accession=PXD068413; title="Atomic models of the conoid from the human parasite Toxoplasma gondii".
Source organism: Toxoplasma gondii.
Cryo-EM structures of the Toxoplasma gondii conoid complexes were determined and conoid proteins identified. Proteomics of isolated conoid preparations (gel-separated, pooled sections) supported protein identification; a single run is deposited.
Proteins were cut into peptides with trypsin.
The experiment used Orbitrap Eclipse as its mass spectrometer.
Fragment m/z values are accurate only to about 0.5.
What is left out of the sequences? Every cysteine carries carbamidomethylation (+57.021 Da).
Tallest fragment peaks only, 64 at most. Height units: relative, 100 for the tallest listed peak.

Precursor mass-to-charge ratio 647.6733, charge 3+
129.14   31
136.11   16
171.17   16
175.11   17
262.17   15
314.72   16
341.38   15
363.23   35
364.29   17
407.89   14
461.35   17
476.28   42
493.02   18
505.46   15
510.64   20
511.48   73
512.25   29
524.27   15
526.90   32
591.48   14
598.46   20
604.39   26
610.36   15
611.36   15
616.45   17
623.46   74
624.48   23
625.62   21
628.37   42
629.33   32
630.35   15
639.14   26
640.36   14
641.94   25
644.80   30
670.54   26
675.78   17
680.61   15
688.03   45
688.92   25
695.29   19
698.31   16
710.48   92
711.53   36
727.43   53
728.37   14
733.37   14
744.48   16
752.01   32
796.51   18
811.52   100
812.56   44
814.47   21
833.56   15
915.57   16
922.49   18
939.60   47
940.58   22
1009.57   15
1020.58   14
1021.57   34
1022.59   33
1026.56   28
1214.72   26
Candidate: KQLGNSVSTSQTSFLTSR
Reliability: 0.99
PTMs: none
Elemental formula: C81H137N25O30
Matched intensity: 56%
Bonds covered: 13 of 17
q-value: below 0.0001
Protein match: Uncharacterized protein (TGME49_234270, S8GEH3)
Position in protein: 1253-1270
Precursor neutral mass: 1939.998 Da
Residues whose order the peaks leave open: K1-Q2, L3-S6
Peak assignments:
mz,ion
129.14,b_2++
175.11,y_1
262.17,y_2
314.72,b_6++
363.23,y_3
407.89,b_8++
476.28,y_4
493.02,b_10-H2O++
524.27,b_5-NH3
610.36,b_6-H2O
611.36,b_6-NH3
616.45,b_12++
623.46,y_5
624.48,y_5 M+1
628.37,b_6
641.94,parent-H2O+++
710.48,y_6
711.53,y_6 M+1
727.43,b_7
728.37,b_7 M+1
733.37,b_14++
796.51,b_8-H2O
811.52,y_7
812.56,y_7 M+1
814.47,b_8
915.57,b_9
922.49,y_8-NH3
939.60,y_8
940.58,y_8 M+1
1009.57,y_9-NH3
1026.56,y_9
1214.72,y_11